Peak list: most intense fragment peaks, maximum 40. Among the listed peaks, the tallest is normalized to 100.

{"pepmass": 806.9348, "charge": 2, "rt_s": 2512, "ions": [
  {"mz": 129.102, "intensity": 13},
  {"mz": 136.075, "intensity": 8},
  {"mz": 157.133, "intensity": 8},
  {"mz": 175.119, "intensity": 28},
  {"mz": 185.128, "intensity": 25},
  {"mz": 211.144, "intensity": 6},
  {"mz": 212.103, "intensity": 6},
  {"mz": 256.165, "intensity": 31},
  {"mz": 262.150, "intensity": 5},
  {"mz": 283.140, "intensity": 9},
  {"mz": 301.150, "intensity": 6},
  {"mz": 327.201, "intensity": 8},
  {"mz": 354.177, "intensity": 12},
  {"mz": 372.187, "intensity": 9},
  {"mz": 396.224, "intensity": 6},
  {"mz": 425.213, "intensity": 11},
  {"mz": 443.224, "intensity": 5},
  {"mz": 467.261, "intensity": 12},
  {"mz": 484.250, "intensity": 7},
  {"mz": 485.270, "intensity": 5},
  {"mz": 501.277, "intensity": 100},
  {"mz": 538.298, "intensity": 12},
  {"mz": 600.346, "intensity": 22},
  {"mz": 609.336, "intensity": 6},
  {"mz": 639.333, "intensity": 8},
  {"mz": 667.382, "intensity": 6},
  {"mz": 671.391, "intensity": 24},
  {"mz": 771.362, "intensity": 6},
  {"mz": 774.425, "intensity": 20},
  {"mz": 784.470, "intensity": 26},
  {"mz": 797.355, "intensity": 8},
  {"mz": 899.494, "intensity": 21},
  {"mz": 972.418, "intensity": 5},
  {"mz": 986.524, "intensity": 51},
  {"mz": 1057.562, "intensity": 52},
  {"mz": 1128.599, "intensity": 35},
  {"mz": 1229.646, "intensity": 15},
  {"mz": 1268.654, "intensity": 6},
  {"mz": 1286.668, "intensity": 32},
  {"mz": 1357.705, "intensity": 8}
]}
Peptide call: LAAAGTAASDLAVPAASR, probability 99%
Theoretical neutral mass: 1611.8580 Da
Precursor error: -1.9 ppm
Intensity explained: 76%
Cleavages seen: 13 of 17
Neutral mass: 1611.855 Da
Annotated peaks: 501.277 y5, 1057.562 y11, 986.524 y10, 1128.599 y12, 1286.668 y14, 256.165 b3, 175.119 y1, 784.470 y8, 185.128 b2, 600.346 y6, 899.494 y9, 1229.646 y13, 467.261 b6-18, 538.298 b7-18, 1357.705 y15, 157.133 a2, 327.201 b4, 484.250 y5-17, 1268.654 y14-18, 609.336 b8-18, 301.150 internal AAGT, 262.150 y2, 485.270 b6

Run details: The origin of the sample is Moorella thermoacetica ATCC 39073. Spores lysed by bead beating, proteins given a short SDS-PAGE migration and in-gel trypsin digestion; nanoLC C18 75-min gradient on a Q Exactive Plus, data-dependent HCD, label-free spectral counting. Recorded for this sample: strain: ATCC 39073; material: spores; treatment: sporulation at 55 °C; medium: meat liver agar; extract: total spore protein extract. The digest was prepared with trypsin. Data were collected with HCD fragmentation on Exactive Plus.